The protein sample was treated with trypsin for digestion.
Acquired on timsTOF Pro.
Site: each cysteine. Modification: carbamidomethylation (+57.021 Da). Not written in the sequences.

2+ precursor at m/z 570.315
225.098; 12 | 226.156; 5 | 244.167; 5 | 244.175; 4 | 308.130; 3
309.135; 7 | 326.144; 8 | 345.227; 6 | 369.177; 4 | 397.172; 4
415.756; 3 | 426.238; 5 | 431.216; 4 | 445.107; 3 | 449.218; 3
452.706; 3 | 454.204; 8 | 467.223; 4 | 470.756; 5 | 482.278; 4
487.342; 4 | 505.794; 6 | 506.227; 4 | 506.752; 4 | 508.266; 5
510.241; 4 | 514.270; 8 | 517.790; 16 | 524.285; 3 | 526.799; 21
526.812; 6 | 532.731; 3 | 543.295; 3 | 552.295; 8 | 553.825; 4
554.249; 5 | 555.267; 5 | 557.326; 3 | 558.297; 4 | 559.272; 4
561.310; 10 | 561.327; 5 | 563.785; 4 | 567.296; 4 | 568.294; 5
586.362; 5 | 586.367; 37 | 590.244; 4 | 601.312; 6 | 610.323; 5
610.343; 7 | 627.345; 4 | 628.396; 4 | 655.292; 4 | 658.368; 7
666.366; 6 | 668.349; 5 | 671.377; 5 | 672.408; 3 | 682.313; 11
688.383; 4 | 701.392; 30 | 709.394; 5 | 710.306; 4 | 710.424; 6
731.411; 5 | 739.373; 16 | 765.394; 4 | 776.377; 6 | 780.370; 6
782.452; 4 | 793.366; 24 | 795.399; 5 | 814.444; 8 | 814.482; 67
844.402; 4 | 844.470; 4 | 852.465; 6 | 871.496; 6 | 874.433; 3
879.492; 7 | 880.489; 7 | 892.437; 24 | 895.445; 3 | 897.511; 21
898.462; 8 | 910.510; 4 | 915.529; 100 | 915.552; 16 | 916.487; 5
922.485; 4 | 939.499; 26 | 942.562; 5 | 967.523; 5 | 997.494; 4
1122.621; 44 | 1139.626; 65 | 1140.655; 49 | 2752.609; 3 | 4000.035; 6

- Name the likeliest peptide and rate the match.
  SHTIDQIVAR
ID confidence: 0.99
Next best: none found

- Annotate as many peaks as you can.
  225.098: b2+; 308.130: b3-H2O+; 326.144: b3+; 345.227: y3+; 467.223: internal HTID; 517.790: y9-H2O++; 526.799: y9++; 554.249: b5+; 561.310: prec-H2O++; 586.367: y5+; 682.313: b6+; 701.392: y6+; 795.399: b7+; 814.482: y7+; 897.511: y8-H2O+; 915.529: y8+